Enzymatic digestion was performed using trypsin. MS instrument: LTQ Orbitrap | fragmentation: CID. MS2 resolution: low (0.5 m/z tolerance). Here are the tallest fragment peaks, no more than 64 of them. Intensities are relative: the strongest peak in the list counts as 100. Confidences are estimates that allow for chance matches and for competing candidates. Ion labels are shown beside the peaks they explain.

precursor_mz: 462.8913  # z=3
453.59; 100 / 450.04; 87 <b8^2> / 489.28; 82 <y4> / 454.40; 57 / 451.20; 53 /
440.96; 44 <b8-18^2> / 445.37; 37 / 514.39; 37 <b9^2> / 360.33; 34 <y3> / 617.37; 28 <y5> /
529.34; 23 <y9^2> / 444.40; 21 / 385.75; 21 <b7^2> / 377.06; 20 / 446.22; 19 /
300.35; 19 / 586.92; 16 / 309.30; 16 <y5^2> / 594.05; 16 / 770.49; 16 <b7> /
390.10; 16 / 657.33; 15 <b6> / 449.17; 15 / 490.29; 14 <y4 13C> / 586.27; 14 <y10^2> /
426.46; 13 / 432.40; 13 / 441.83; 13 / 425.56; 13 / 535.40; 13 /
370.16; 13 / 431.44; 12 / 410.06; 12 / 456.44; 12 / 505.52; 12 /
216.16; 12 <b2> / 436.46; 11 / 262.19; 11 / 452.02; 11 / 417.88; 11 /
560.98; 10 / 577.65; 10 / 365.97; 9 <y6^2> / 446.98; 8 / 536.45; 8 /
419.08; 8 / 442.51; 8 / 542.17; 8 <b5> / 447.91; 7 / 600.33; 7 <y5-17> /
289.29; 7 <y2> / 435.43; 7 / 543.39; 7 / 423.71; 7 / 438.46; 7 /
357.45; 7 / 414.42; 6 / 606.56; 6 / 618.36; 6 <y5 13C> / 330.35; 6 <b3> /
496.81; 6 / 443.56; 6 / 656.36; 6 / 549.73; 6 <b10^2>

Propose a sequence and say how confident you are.
  SKNPDDLQEANR, probability 99%

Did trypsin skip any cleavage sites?
1, namely after K2.

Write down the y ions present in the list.
y2, y3, y4, y5, y6, y9 and y10.

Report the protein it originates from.
ADP-ribosylation factor-binding protein GGA3 (Gga3, Q8BMI3), residues 184 to 195.

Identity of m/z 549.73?
Ion: b10^2. m/z: 549.73. Corresponds to the first 10 residues (SKNPDDLQEA), charge 2+.